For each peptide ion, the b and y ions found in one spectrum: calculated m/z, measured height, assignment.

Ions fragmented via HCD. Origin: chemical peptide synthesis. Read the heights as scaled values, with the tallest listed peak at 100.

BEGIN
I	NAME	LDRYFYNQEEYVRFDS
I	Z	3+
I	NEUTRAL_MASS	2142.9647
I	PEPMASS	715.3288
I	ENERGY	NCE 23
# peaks
106.050 = 11 [y1]
221.077 = 12 [y2]
229.118 = 3 [b2]
348.179 = 1 [b5++]
368.145 = 8 [y3]
385.219 = 7 [b3]
393.693 = 9 [y6++]
429.711 = 4 [b6++]
458.214 = 4 [y7++]
486.732 = 27 [b7++]
522.735 = 4 [y8++]
524.246 = 57 [y4]
548.283 = 8 [b4]
550.762 = 59 [b8++]
586.765 = 12 [y9++]
615.283 = 54 [b9++]
623.315 = 56 [y5]
643.786 = 8 [y10++]
679.804 = 34 [b10++]
695.351 = 41 [b5]
725.318 = 5 [y11++]
761.336 = 9 [b11++]
786.378 = 89 [y6]
810.870 = 4 [b12++]
858.414 = 45 [b6]
888.921 = 18 [b13++]
915.421 = 100 [y7]
958.434 = 3 [y14++]
962.455 = 10 [b14++]
972.457 = 36 [b7]
1015.948 = 2 [y15++]
1019.968 = 19 [b15++]
1044.463 = 53 [y8]
1100.516 = 17 [b8]
1172.522 = 9 [y9]
1229.559 = 9 [b9]
1286.565 = 2 [y10]
1358.601 = 8 [b10]
END

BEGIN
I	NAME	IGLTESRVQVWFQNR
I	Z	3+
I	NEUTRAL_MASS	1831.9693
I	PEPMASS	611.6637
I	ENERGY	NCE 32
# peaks
171.113 = 8 [b2]
175.119 = 3 [y1]
282.648 = 1 [y4++]
284.197 = 2 [b3]
289.162 = 1 [y2]
375.688 = 1 [y5++]
379.214 = 1 [b7++]
385.245 = 1 [b4]
417.220 = 3 [y3]
428.748 = 1 [b8++]
492.777 = 1 [b9++]
514.287 = 1 [b5]
542.311 = 1 [b10++]
564.289 = 8 [y4]
601.319 = 1 [b6]
616.836 = 2 [y9++]
635.351 = 1 [b11++]
660.352 = 23 [y10++]
724.873 = 24 [y11++]
750.368 = 9 [y5]
757.420 = 1 [b7]
772.915 = 1 [b13++]
775.397 = 65 [y12++]
829.936 = 1 [b14++]
831.939 = 24 [y13++]
849.437 = 4 [y6]
856.489 = 1 [b8]
860.450 = 100 [y14++]
977.495 = 2 [y7]
984.547 = 1 [b9]
1076.564 = 2 [y8]
1083.616 = 1 [b10]
END

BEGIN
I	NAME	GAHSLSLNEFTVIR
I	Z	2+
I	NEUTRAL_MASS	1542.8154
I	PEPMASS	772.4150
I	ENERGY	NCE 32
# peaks
175.119 = 35 [y1]
266.125 = 50 [b3]
288.203 = 5 [y2]
353.157 = 38 [b4]
387.271 = 5 [y3]
466.241 = 11 [b5]
488.319 = 5 [y4]
553.273 = 9 [b6]
635.388 = 16 [y5]
666.357 = 4 [b7]
708.386 = 36 [y12++]
743.904 = 3 [y13++]
764.430 = 8 [y6]
780.400 = 3 [b8]
878.473 = 36 [y7]
991.557 = 27 [y8]
1056.511 = 3 [b10]
1078.589 = 100 [y9]
1191.673 = 65 [y10]
1278.705 = 97 [y11]
1415.764 = 2 [y12]
END

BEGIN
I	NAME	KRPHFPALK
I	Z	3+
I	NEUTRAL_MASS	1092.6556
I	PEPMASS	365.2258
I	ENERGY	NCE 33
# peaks
147.113 = 85 [y1]
214.647 = 33 [y4++]
260.161 = 65 [b4++]
260.197 = 72 [y2]
285.203 = 19 [b2]
288.181 = 3 [y5++]
331.234 = 45 [y3]
333.695 = 65 [b5++]
356.711 = 4 [y6++]
382.222 = 19 [b6++]
405.237 = 3 [y7++]
417.740 = 29 [b7++]
428.287 = 100 [y4]
483.288 = 3 [y8++]
519.315 = 79 [b4]
575.355 = 9 [y5]
666.383 = 28 [b5]
712.414 = 1 [y6]
834.473 = 8 [b7]
END

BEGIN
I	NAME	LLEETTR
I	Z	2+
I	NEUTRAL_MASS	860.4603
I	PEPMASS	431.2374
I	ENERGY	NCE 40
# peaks
175.119 = 48 [y1]
227.175 = 11 [b2]
276.167 = 6 [y2]
377.214 = 21 [y3]
506.257 = 40 [y4]
635.299 = 100 [y5]
748.384 = 38 [y6]
END

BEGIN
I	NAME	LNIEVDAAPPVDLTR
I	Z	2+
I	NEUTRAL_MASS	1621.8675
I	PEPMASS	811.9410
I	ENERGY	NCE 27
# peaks
175.119 = 1 [y1]
228.134 = 27 [b2]
276.167 = 1 [y2]
341.218 = 9 [b3]
389.251 = 3 [y3]
399.229 = 2 [y7++]
470.261 = 13 [b4]
470.267 = 13 [y9++]
504.278 = 2 [y4]
569.329 = 5 [b5]
577.314 = 1 [y11++]
603.346 = 1 [y5]
684.356 = 3 [b6]
698.378 = 1 [y13++]
700.399 = 3 [y6]
755.393 = 4 [b7]
755.399 = 4 [y14++]
797.452 = 100 [y7]
826.430 = 9 [b8]
868.489 = 21 [y8]
923.483 = 1 [b9]
939.526 = 12 [y9]
1054.553 = 28 [y10]
1119.604 = 1 [b11]
1153.621 = 14 [y11]
1282.664 = 9 [y12]
1347.715 = 1 [b13]
1395.748 = 2 [y13]
END

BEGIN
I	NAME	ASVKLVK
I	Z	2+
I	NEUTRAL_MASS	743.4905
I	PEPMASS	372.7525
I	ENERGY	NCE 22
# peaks
147.113 = 63 [y1]
159.076 = 36 [b2]
246.181 = 10 [y2]
258.145 = 1 [b3]
293.718 = 27 [y5++]
337.234 = 100 [y6++]
359.265 = 18 [y3]
386.240 = 8 [b4]
487.360 = 48 [y4]
499.324 = 29 [b5]
586.429 = 79 [y5]
598.392 = 58 [b6]
673.461 = 40 [y6]
END

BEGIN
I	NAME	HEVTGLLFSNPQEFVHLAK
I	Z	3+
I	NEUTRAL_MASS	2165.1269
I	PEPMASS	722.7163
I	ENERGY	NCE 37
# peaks
147.113 = 13 [y1]
218.150 = 15 [y2]
267.109 = 43 [b2]
319.169 = 3 [b6++]
331.234 = 11 [y3]
366.177 = 19 [b3]
375.711 = 3 [b7++]
467.225 = 5 [b4]
468.293 = 32 [y4]
524.246 = 27 [b5]
534.795 = 21 [y9++]
567.361 = 10 [y5]
637.330 = 100 [b6]
714.430 = 15 [y6]
750.414 = 76 [b7]
843.472 = 25 [y7]
897.483 = 11 [b8]
971.531 = 11 [y8]
984.515 = 6 [b9]
1068.584 = 44 [y9]
1098.558 = 7 [b10]
1182.627 = 4 [y10]
1269.659 = 4 [y11]
END

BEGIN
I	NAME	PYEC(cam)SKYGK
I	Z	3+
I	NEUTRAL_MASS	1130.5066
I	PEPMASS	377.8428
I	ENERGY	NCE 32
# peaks
147.113 = 100 [y1]
204.134 = 78 [y2]
261.123 = 34 [b2]
367.198 = 80 [y3]
371.681 = 12 [y6++]
390.166 = 24 [b3]
495.293 = 23 [y4]
582.325 = 43 [y5]
742.355 = 70 [y6]
871.398 = 37 [y7]
END

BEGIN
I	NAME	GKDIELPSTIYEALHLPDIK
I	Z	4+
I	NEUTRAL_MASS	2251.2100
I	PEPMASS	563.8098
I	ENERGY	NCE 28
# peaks
147.113 = 18 [y1]
186.124 = 10 [b2]
260.197 = 91 [y2]
272.142 = 1 [b5++]
301.151 = 8 [b3]
328.684 = 6 [b6++]
361.713 = 5 [y6++]
375.224 = 1 [y3]
377.211 = 8 [b7++]
400.220 = 4 [y10+++]
414.235 = 13 [b4]
418.255 = 1 [y7++]
420.727 = 1 [b8++]
437.915 = 2 [y11+++]
453.774 = 7 [y8++]
471.251 = 9 [b9++]
472.277 = 28 [y4]
518.295 = 7 [y9++]
532.959 = 59 [y14+++]
543.277 = 60 [b5]
585.361 = 14 [y5]
599.827 = 57 [y10++]
656.361 = 100 [b6]
656.369 = 100 [y11++]
706.893 = 27 [y12++]
722.420 = 17 [y6]
732.403 = 14 [y19+++]
750.409 = 35 [y13++]
753.414 = 1 [b7]
798.935 = 43 [y14++]
835.504 = 7 [y7]
840.446 = 6 [b8]
906.541 = 10 [y8]
941.494 = 12 [b9]
1035.583 = 7 [y9]
1053.560 = 2 [b19++]
1198.647 = 9 [y10]
END

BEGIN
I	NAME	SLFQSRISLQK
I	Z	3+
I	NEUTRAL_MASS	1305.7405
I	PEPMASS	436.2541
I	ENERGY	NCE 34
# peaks
147.113 = 47 [y1]
201.123 = 35 [b2]
275.171 = 11 [y2]
360.195 = 7 [b6++]
388.255 = 3 [y3]
416.256 = 14 [y7++]
475.287 = 8 [y4]
480.285 = 30 [y8++]
553.819 = 100 [y9++]
588.372 = 3 [y5]
610.362 = 6 [y10++]
719.383 = 32 [b6]
831.505 = 31 [y7]
832.468 = 70 [b7]
959.563 = 11 [y8]
END